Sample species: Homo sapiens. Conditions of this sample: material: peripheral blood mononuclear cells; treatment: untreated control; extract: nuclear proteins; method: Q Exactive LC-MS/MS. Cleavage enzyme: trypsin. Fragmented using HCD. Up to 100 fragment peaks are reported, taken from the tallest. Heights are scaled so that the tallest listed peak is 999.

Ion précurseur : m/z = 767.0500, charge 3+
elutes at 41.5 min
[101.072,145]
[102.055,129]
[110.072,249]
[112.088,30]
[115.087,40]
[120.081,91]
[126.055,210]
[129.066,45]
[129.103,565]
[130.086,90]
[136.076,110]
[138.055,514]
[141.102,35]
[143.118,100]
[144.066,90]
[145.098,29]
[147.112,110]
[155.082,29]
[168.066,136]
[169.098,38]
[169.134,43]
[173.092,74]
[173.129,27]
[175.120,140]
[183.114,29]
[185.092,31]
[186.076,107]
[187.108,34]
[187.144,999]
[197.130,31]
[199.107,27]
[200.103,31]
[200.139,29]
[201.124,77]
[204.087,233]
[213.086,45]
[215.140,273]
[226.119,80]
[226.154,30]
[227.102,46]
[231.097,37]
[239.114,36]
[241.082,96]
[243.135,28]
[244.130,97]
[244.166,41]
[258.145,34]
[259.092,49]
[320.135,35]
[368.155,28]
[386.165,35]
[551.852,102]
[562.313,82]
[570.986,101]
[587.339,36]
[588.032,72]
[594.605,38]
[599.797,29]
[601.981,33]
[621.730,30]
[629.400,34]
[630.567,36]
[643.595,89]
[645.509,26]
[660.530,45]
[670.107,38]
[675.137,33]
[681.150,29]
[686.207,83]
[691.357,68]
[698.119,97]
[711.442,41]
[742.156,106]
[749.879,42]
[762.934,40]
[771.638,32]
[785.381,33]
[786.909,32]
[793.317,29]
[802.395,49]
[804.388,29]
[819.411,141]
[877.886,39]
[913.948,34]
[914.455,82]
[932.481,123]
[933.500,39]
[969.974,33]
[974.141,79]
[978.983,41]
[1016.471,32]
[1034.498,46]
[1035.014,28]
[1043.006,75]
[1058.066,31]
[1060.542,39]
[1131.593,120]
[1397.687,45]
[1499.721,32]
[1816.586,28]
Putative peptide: TLEEEAKTHEAQIQEMRQK
ID confidence: 0.99
Competing matches: nothing close
Formula: C95H159N29O35S; Share of listed intensity explained: 43%; Species: Homo sapiens; Observed mass: 2298.128 Da; Stretches of unproven order: T1-L2, E5-K7, H9-E10, M16-Q18
Interpreted peaks:
Q immonium 101.072
E immonium 102.055
H immonium 110.072
R-NH3 immonium 112.088
y1-H2O 129.103
y1-NH3 130.086
y1 147.112
a2 187.144
b2-H2O 197.130
b2 215.140
y2-NH3 258.145
int THE 368.155
y4 562.313
y5 691.357
y12 2+ 749.879
y6-NH3 802.395
y6 819.411
y15 2+ 913.948
y7 932.481
y16-NH3 2+ 969.974
y17-NH3 2+ 1034.498
y17 2+ 1043.006
y8 1060.542
y9 1131.593
y11 1397.687